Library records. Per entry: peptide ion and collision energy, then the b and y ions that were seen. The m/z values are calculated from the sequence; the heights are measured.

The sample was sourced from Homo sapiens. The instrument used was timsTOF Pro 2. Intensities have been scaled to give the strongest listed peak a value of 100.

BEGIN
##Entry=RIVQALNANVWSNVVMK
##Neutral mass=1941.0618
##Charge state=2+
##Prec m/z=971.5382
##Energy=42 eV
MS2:
(278.153 82) y_2
(377.222 59) y_3
(568.357 33) b_5
(681.441 100) b_6
(962.513 56) y_8
(980.564 42) b_9
(1079.632 72) b_10
(1261.636 57) y_11
(1374.720 47) y_12
END

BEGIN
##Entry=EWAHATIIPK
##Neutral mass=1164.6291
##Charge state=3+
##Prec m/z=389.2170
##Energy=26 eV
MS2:
(244.166 82) y_2
(357.250 88) y_3
(387.166 8) b_3
(390.242 100) y_7^2+
(470.334 40) y_4
(571.381 78) y_5
(642.419 67) y_6
(696.310 31) b_6
(809.394 35) b_7
(850.515 45) y_8
END

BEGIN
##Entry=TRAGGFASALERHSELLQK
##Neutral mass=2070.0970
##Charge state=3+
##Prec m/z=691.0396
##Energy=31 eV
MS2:
(275.171 37) y_2
(388.255 100) y_3
(501.340 40) y_4
(570.312 79) y_9^2+
(630.382 94) y_5
(785.890 78) b_15^2+
(819.411 38) b_9
(842.432 82) b_16^2+
(843.452 45) y_15^2+
(854.473 32) y_7
(898.974 67) b_17^2+
(907.481 73) y_17^2+
(963.003 64) b_18^2+
(1061.537 48) b_11
END

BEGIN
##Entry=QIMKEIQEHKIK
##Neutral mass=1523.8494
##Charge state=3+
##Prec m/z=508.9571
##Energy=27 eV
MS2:
(388.292 62) y_3
(448.272 73) y_7^2+
(501.285 54) b_4
(512.793 12) y_8^2+
(525.351 52) y_4
(576.840 58) y_9^2+
(630.328 42) b_5
(633.337 81) b_10^2+
(642.361 100) y_10^2+
(654.393 43) y_5
(689.879 86) b_11^2+
(782.452 47) y_6
(895.536 7) y_7
(1024.579 6) y_8
END

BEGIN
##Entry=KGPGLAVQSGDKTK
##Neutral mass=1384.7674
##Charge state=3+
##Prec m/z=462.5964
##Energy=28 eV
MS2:
(340.198 40) b_4
(376.255 66) y_3
(382.201 53) y_7^2+
(431.735 52) y_8^2+
(453.282 100) b_5
(467.254 57) y_9^2+
(524.319 18) b_6
(548.304 39) y_5
(623.388 21) b_7
(629.344 11) y_13^2+
(635.336 44) y_6
(763.394 40) y_7
(862.463 32) y_8
(933.500 31) y_9
(1010.527 41) b_11
END

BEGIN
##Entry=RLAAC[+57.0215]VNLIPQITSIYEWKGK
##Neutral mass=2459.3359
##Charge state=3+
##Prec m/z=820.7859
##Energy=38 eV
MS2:
(332.229 30) y_3
(336.187 56) b_6^2+
(393.208 52) b_7^2+
(412.267 42) b_4
(449.750 44) b_8^2+
(505.769 28) y_8^2+
(506.292 60) b_9^2+
(518.309 23) y_4
(572.297 35) b_5
(612.835 100) y_10^2+
(647.351 37) y_5
(671.366 27) b_6
(676.864 44) y_11^2+
(725.390 73) y_12^2+
(725.914 20) b_13^2+
(781.932 34) y_13^2+
(785.409 79) b_7
(810.414 53) y_6
(895.496 53) y_15^2+
(898.493 59) b_8
(907.503 46) b_16^2+
(923.499 26) y_7
(1010.531 23) y_8
(1011.577 73) b_9
(1111.578 11) y_9
(1129.112 37) b_19^2+
(1152.625 36) y_20^2+
(1157.622 37) b_20^2+
(1224.662 19) y_10
(1449.774 18) y_12
(1450.820 4) b_13
END

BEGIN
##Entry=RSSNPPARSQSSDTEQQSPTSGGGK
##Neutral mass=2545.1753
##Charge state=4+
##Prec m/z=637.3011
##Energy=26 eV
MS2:
(302.158 97) y_7^2+
(405.209 48) y_5
(409.704 41) y_9^2+
(445.215 65) b_4
(473.733 80) y_10^2+
(506.257 33) y_6
(538.254 73) y_11^2+
(541.279 6) b_10^2+
(584.794 67) b_11^2+
(603.310 88) y_7
(685.824 88) b_13^2+
(690.342 95) y_8
(736.348 57) b_14^2+
(800.869 100) b_15^2+
(818.400 76) y_9
(864.898 51) b_16^2+
(928.928 73) b_17^2+
(946.459 50) y_10
END

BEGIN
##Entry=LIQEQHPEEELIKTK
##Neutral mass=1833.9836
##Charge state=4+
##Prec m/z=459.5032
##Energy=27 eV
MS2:
(248.160 42) y_2
(366.237 69) y_6^2+
(376.255 63) y_3
(489.340 100) y_4
(543.806 43) y_9^2+
(602.424 69) y_5
(612.335 26) b_5
(731.466 14) y_6
(740.886 44) y_12^2+
(804.915 60) y_13^2+
(860.509 27) y_7
(989.551 34) y_8
(1086.604 38) y_9
(1233.575 13) b_10
END

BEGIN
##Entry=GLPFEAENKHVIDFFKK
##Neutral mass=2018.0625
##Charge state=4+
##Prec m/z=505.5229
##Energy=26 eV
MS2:
(275.208 100) y_2
(285.176 87) y_4^2+
(422.276 57) y_3
(517.295 79) y_8^2+
(562.280 56) b_10^2+
(569.345 67) y_4
(611.814 91) b_11^2+
(638.364 72) y_10^2+
(684.372 99) y_5
(702.885 53) y_11^2+
(738.404 63) y_12^2+
(797.456 46) y_6
(802.925 76) y_13^2+
(876.459 71) y_14^2+
(896.524 38) y_7
(1033.583 46) y_8
END

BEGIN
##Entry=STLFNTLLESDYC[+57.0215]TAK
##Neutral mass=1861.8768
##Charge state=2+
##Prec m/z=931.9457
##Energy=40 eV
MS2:
(302.171 94) b_3
(319.198 88) y_3
(449.239 47) b_4
(563.282 75) b_5
(642.292 87) y_5
(664.330 35) b_6
(757.319 88) y_6
(777.414 80) b_7
(844.351 43) y_7
(890.498 64) b_8
(973.393 100) y_8
(1019.541 37) b_9
(1086.477 43) y_9
(1106.573 46) b_10
(1199.561 37) y_10
(1300.609 40) y_11
(1414.652 41) y_12
(1674.804 47) y_14
END